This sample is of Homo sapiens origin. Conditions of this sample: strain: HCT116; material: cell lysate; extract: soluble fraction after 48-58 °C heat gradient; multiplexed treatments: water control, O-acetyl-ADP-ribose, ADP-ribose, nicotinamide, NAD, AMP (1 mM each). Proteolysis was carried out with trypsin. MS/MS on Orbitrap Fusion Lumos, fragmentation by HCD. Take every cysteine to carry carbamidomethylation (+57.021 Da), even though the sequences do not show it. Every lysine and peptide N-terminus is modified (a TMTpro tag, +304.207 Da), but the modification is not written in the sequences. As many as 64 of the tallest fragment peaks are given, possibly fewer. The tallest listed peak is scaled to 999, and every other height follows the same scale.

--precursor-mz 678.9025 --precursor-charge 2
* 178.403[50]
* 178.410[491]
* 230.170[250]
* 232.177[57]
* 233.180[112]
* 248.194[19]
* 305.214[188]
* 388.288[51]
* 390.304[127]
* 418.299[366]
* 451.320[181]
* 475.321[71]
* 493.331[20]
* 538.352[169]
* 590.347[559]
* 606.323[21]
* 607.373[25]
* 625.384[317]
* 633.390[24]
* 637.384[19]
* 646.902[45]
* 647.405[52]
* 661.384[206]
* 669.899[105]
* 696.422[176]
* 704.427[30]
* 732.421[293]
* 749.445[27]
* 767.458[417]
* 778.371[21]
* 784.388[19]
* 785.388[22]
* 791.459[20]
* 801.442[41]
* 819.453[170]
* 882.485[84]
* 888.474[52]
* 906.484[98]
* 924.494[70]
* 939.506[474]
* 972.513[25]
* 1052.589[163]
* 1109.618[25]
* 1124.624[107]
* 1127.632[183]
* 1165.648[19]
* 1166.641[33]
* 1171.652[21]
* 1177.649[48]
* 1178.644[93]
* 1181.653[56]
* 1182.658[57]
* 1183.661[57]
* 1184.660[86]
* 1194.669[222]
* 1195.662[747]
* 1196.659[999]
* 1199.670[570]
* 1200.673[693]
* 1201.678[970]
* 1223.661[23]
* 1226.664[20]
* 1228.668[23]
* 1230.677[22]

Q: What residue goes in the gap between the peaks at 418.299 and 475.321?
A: The peaks are 57.022 apart, matching glycine (G) with residue mass 57.021.

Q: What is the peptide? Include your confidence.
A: LGDAASSK
Chance of being right: 99%

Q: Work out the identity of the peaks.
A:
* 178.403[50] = ?
* 178.410[491] = ?
* 230.170[250] = ?
* 232.177[57] = ?
* 233.180[112] = ?
* 248.194[19] = ?
* 305.214[188] = cleaved tag
* 388.288[51] = ?
* 390.304[127] = a1
* 418.299[366] = b1
* 451.320[181] = y1
* 475.321[71] = b2
* 493.331[20] = ?
* 538.352[169] = y2
* 590.347[559] = b3
* 606.323[21] = ?
* 607.373[25] = y3-H2O
* 625.384[317] = y3
* 633.390[24] = a4
* 637.384[19] = ?
* 646.902[45] = ?
* 647.405[52] = ?
* 661.384[206] = b4
* 669.899[105] = precursor-H2O++
* 696.422[176] = y4
* 704.427[30] = a5
* 732.421[293] = b5
* 749.445[27] = y5-H2O
* 767.458[417] = y5
* 778.371[21] = ?
* 784.388[19] = ?
* 785.388[22] = ?
* 791.459[20] = a6
* 801.442[41] = b6-H2O
* 819.453[170] = b6
* 882.485[84] = y6
* 888.474[52] = b7-H2O
* 906.484[98] = b7
* 924.494[70] = ?
* 939.506[474] = y7
* 972.513[25] = ?
* 1052.589[163] = ?
* 1109.618[25] = ?
* 1124.624[107] = ?
* 1127.632[183] = ?
* 1165.648[19] = ?
* 1166.641[33] = ?
* 1171.652[21] = ?
* 1177.649[48] = ?
* 1178.644[93] = ?
* 1181.653[56] = ?
* 1182.658[57] = ?
* 1183.661[57] = ?
* 1184.660[86] = ?
* 1194.669[222] = ?
* 1195.662[747] = ?
* 1196.659[999] = ?
* 1199.670[570] = ?
* 1200.673[693] = ?
* 1201.678[970] = ?
* 1223.661[23] = ?
* 1226.664[20] = ?
* 1228.668[23] = ?
* 1230.677[22] = ?